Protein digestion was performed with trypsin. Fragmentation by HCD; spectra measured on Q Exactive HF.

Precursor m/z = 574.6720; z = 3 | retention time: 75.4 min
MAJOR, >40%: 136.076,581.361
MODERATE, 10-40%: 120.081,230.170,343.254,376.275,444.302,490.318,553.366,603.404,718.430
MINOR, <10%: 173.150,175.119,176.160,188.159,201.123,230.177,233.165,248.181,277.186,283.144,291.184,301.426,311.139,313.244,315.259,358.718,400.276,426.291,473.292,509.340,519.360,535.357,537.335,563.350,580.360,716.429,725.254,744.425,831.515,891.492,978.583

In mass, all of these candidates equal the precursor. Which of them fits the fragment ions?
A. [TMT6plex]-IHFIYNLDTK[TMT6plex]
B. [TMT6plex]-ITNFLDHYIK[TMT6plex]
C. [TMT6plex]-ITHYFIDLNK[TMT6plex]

Candidate C: [TMT6plex]-ITHYFIDLNK[TMT6plex].

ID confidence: 0.99
Ions assigned: 136.08 [immonium Y], 581.36 [b3], 230.17 [whole tag], 444.30 [b2], 120.08 [immonium F], 490.32 [y2], 343.25 [b1], 603.40 [y3], 553.37 [a3], 718.43 [y4], 376.28 [y1], 426.29 [b2-H2O], 291.18 [b3++], 315.26 [a1], 563.35 [b3-H2O], 744.43 [b4], 831.52 [y5], 283.14 [internal YF-CO], 716.43 [a4], 473.29 [y2-NH3], 891.49 [b5], 978.58 [y6], 311.14 [internal YF]